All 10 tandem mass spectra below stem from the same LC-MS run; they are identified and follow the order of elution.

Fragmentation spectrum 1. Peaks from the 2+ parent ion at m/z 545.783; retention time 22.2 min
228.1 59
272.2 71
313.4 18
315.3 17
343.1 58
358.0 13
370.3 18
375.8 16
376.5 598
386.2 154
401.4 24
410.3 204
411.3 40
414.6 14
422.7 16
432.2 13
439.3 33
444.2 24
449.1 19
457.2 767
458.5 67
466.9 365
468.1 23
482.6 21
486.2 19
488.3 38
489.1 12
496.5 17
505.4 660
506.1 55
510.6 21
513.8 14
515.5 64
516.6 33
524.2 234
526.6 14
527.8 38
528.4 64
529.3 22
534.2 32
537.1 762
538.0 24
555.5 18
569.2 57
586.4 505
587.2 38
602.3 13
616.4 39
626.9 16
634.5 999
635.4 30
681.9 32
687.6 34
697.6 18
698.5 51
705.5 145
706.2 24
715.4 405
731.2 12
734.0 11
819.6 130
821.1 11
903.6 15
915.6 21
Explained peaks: 634.5 is y3; 457.2 is b6; 537.1 is precursor-H2O²⁺; 505.4 is y2; 376.5 is y1; 586.4 is b7; 715.4 is b8; 386.2 is b5; 705.5 is y4; 228.1 is b3; 616.4 is y3-H2O; 587.2 is b7 13C; 488.3 is y2-NH3; 439.3 is b6-H2O; 635.4 is y3 13C
Putative peptide: [Acetyl]-GAGASAEEK[TMT6plex]
Estimated confidence: 98%
Theoretical neutral mass: 1089.5505 Da
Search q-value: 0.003

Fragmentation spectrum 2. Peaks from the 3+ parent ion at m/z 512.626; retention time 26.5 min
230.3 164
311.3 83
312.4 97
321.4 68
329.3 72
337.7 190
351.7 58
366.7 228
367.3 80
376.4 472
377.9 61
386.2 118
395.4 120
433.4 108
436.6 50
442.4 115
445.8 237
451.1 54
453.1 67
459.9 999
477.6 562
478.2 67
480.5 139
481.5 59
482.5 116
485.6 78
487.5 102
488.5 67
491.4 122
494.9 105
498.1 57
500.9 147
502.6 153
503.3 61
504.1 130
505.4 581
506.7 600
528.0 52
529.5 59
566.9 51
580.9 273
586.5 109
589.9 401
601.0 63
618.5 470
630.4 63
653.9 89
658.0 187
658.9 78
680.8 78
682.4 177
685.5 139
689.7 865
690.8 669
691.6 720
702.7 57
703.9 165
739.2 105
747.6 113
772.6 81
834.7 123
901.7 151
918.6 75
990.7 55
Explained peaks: 459.9 is b6²⁺; 506.7 is precursor-H2O³⁺; 505.4 is y2; 376.4 is y1; 618.5 is y3; 580.9 is b8²⁺; 834.7 is y5; 395.4 is b5²⁺; 747.6 is y4; 918.6 is b6; 351.7 is b4²⁺; 702.7 is b4; 990.7 is y7; 566.9 is y8-H2O²⁺
Putative peptide: [TMT6plex]-RC[Carbamidomethyl]GVSELEK[TMT6plex]
Estimated confidence: 99%
Theoretical neutral mass: 1534.8543 Da
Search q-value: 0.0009

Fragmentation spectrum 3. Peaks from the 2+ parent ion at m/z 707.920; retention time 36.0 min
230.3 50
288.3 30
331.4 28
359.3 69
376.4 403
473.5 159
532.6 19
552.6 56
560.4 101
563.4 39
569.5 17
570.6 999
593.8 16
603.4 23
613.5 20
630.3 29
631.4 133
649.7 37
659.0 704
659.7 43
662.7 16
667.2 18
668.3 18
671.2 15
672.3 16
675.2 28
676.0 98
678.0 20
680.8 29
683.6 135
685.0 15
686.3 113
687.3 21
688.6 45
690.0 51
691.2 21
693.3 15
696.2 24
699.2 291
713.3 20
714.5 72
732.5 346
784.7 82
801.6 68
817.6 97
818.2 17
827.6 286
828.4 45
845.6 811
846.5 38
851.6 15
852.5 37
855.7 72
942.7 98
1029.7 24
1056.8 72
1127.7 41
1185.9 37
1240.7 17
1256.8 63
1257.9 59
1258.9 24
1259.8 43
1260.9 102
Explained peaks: 570.6 is y3; 845.6 is b6; 376.4 is y1; 732.5 is b5; 699.2 is precursor-H2O²⁺; 827.6 is b6-H2O; 473.5 is y2 or b2; 683.6 is y4; 631.4 is b4; 560.4 is b3; 942.7 is y7; 817.6 is a6; 784.7 is y5; 855.7 is y6; 714.5 is b5-H2O; 1056.8 is y8; 359.3 is b1; 552.6 is y3-H2O; 828.4 is b6-H2O 13C; 846.5 is b6 13C; 331.4 is a1; 603.4 is a4
Putative peptide: [TMT6plex]-ENSATLPPK[TMT6plex]
Estimated confidence: 99%
Theoretical neutral mass: 1413.8233 Da
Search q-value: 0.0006

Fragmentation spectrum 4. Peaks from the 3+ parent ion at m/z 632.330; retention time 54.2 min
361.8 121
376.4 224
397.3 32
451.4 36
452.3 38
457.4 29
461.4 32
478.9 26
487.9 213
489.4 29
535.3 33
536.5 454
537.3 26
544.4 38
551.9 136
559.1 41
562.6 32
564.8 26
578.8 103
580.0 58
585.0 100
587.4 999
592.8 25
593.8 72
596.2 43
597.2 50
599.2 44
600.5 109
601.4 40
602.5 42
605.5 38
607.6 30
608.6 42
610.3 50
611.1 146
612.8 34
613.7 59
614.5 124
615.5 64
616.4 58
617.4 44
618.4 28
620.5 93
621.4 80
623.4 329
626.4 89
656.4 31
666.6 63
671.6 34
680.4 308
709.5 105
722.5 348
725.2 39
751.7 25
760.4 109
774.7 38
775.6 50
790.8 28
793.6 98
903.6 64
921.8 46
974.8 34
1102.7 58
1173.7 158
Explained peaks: 587.4 is b9²⁺; 536.5 is y2; 722.5 is y3; 680.4 is b10²⁺; 376.4 is y1; 487.9 is b7²⁺; 1173.7 is b9; 551.9 is b8²⁺; 361.8 is y3²⁺; 760.4 is b11²⁺ or y11-H2O²⁺; 793.6 is y4; 1102.7 is b8; 544.4 is b3; 974.8 is b7; 457.4 is b2; 537.3 is y2 13C
Putative peptide: [TMT6plex]-QVSTEEAQAWC[Carbamidomethyl]K[TMT6plex]
Estimated confidence: 99%
Theoretical neutral mass: 1893.9660 Da
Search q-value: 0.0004

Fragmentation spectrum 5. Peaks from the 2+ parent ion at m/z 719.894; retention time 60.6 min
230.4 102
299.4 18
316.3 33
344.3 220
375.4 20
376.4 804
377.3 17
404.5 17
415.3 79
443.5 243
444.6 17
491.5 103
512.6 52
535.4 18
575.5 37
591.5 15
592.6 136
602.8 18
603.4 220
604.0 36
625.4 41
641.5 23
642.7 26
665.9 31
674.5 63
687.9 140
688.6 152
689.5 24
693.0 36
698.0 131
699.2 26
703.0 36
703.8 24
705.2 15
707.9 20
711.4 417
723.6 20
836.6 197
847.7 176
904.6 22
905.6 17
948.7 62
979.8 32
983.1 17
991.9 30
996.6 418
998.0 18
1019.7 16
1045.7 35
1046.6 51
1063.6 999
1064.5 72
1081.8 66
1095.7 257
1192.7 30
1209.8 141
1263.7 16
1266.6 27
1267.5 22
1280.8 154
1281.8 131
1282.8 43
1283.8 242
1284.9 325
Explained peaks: 1063.6 is b7; 376.4 is y1; 996.6 is y6; 1095.7 is y7; 443.5 is b2; 344.3 is b1; 603.4 is b3; 836.6 is y5; 847.7 is b5; 688.6 is a4; 592.6 is y3; 491.5 is y2; 415.3 is a2; 1064.5 is b7 13C; 948.7 is b6; 1046.6 is b7-NH3; 1045.7 is b7-H2O; 316.3 is a1; 377.3 is y1 13C; 444.6 is b2 13C
Putative peptide: [TMT6plex]-NVC[Carbamidomethyl]LMTDK[TMT6plex]
Estimated confidence: 99%
Theoretical neutral mass: 1437.7726 Da
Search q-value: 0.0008

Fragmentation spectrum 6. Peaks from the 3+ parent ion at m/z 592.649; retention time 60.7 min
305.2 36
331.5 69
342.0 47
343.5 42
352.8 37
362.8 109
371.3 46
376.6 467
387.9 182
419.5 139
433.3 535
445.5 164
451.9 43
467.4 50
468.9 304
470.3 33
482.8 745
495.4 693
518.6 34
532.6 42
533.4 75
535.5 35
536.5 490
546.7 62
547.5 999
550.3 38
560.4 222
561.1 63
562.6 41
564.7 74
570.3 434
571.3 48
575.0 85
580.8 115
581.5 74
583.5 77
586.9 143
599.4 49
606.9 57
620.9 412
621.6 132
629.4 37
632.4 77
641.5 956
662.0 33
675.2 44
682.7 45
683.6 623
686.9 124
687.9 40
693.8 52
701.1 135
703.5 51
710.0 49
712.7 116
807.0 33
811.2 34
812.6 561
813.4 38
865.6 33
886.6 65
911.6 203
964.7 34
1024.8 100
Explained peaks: 547.5 is b7²⁺; 641.5 is y8²⁺; 482.8 is b6²⁺; 495.4 is b2; 683.6 is y3; 812.6 is y4; 433.3 is b5²⁺; 536.5 is y2; 376.6 is y1; 620.9 is b8²⁺; 911.6 is y5; 586.9 is precursor-H2O³⁺; 701.1 is b9²⁺ or y9-H2O²⁺; 1024.8 is y6; 467.4 is a2; 813.4 is y4 13C; 964.7 is b6; 865.6 is b5
Putative peptide: [TMT6plex]-QHPC[Carbamidomethyl]LVEFC[Carbamidomethyl]K[TMT6plex]
Estimated confidence: 99%
Theoretical neutral mass: 1774.9264 Da
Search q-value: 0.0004

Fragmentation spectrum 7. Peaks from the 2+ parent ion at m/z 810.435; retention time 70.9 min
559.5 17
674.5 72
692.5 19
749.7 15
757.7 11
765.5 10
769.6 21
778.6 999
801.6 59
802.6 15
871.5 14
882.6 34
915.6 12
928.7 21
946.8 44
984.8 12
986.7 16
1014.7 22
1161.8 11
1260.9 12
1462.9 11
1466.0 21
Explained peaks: 674.5 is b4; 946.8 is y8; 1014.7 is b7; 928.7 is y8-H2O; 559.5 is b3; 1260.9 is b9; 915.6 is b6; 1161.8 is b8
Putative peptide: [TMT6plex]-SLEDQLVM[Oxidation]VGQR
Estimated confidence: 90%
Theoretical neutral mass: 1618.8551 Da
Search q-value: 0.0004

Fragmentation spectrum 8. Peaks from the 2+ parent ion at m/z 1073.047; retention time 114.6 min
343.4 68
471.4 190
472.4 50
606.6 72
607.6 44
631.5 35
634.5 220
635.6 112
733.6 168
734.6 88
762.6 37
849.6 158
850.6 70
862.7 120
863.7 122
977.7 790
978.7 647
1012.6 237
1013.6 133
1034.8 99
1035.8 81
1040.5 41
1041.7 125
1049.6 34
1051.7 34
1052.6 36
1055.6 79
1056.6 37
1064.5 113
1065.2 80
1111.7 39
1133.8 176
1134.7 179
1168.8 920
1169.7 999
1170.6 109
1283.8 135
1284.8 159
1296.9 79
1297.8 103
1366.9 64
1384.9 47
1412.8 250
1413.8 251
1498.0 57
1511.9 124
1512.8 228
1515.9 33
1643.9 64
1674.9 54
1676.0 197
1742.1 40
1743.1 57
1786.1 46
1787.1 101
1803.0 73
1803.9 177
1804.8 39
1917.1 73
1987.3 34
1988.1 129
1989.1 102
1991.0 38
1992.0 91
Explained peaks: 1168.8 is y11; 977.7 is b6; 1413.8 is y13 13C; 1412.8 is y13; 1012.6 is y9; 634.5 is b3; 471.4 is b2; 1133.8 is b8; 733.6 is b4; 849.6 is y8; 1283.8 is y12; 1013.6 is y9 13C; 1511.9 is y14; 862.7 is b5; 1064.5 is precursor-H2O²⁺; 635.6 is b3 13C; 1034.8 is b7; 734.6 is b4 13C; 1035.8 is b7 13C; 1296.9 is b9; 1803.0 is y16; 606.6 is a3; 850.6 is y8 13C; 343.4 is b1; 1366.9 is b10-NH3; 1498.0 is b11-NH3; 1674.9 is y15; 472.4 is b2 13C; 1786.1 is y16-NH3; 1742.1 is b13; 1111.7 is y10; 762.6 is y7; 631.5 is y6
Putative peptide: [TMT6plex]-LQYVEDGVYSMQVASAR
Estimated confidence: 99%
Theoretical neutral mass: 2144.0775 Da
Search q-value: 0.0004

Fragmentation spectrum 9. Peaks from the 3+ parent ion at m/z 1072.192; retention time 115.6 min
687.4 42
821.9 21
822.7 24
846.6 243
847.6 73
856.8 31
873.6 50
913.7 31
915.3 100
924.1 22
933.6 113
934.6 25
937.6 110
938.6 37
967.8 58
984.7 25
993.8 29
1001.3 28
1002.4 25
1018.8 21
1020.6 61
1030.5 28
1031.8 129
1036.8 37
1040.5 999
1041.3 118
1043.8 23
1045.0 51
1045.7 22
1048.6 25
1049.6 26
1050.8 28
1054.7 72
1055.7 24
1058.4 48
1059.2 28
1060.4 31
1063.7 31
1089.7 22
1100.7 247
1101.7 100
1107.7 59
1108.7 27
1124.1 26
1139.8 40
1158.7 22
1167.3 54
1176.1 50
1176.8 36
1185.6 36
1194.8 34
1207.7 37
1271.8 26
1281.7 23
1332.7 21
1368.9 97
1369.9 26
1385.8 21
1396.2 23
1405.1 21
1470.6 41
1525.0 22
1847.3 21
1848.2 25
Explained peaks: 1100.7 is b8; 846.6 is y7; 933.6 is y8; 937.6 is b7; 1101.7 is b8 13C; 915.3 is b16-H2O²⁺ or y18²⁺; 1368.9 is y13; 847.6 is y7 13C; 1054.7 is b19²⁺; 1020.6 is y9; 1107.7 is y10; 967.8 is b17²⁺; 687.4 is b5; 1139.8 is y22²⁺; 938.6 is b7 13C; 1194.8 is y11; 1108.7 is y10 13C; 1369.9 is y13 13C; 934.6 is y8 13C; 1281.7 is y12; 924.1 is b16²⁺; 1385.8 is b11
Putative peptide: [TMT6plex]-SSLGLSYYPTSSTSSVSSSSSSPSSWLTR
Estimated confidence: 90%
Theoretical neutral mass: 3213.5516 Da
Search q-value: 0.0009

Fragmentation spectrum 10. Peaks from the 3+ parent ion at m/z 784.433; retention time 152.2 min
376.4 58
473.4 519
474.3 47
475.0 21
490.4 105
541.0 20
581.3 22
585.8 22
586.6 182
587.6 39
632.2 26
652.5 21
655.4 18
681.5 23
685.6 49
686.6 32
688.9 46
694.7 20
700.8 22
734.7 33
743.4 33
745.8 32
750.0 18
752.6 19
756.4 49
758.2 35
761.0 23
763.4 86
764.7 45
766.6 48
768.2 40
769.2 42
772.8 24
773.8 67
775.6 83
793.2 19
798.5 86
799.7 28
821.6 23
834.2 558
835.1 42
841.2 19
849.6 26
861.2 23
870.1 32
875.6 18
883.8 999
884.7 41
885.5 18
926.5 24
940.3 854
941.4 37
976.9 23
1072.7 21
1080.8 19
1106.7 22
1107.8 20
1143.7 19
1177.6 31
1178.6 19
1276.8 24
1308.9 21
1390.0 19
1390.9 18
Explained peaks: 883.8 is b14²⁺; 940.3 is b15²⁺; 834.2 is b13²⁺; 473.4 is y2; 586.6 is y3; 490.4 is b2; 798.5 is b12²⁺; 376.4 is y1; 685.6 is y4; 474.3 is y2 13C; 652.5 is b10²⁺; 1072.7 is b8; 1143.7 is b9
Putative peptide: [TMT6plex]-FLPPPGYAAC[Carbamidomethyl]YEAVLPK[TMT6plex]
Estimated confidence: 99%
Theoretical neutral mass: 2350.2801 Da
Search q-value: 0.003

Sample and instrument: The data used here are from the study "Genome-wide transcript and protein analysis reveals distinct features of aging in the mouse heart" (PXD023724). The sample comes from Mus musculus. Experimental condition: strain: Diversity Outbred; material: heart; mixed in run: 10 mice of ages 6, 12 and 18 months, both sexes. Peptides were generated by digestion with trypsin. Fragmentation: CID; instrument: Orbitrap Fusion. Low-resolution MS/MS; allow 0.5 m/z on fragment masses.